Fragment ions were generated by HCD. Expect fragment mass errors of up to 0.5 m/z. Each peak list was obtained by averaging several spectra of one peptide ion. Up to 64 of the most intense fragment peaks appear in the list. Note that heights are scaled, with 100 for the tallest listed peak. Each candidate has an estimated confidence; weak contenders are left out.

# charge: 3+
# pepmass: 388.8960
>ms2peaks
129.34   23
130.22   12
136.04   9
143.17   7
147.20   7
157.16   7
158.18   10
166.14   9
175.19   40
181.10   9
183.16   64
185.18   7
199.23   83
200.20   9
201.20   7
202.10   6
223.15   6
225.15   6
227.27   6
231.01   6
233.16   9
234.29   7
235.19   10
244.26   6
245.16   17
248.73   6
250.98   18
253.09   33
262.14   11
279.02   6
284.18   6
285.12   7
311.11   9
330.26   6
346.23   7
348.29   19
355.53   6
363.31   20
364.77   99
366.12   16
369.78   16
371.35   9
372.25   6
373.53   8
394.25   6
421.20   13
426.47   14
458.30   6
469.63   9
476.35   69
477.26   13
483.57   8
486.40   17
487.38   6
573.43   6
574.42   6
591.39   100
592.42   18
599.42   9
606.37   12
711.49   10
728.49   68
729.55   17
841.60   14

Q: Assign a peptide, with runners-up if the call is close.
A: LIPIHDLTSR, probability 0.99

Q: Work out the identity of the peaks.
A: {"y1": 175.19, "y2": 262.14, "y3": 363.31, "y4": 476.35, "y5": 591.39, "y6": 728.49, "y6²⁺": 364.77, "y7": 841.60, "y7²⁺": 421.20, "b2": 227.27, "y1-H2O": 157.16, "y1-NH3": 158.18, "y2-H2O": 244.26, "y2-NH3": 245.16, "y3-NH3": 346.23, "y4-H2O": 458.30, "a2": 199.23, "y4+i": 477.26, "y5+i": 592.42, "y6+i": 729.55}

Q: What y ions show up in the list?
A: y1, y2, y3, y4, y5, y6 and y7.

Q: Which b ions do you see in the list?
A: b2.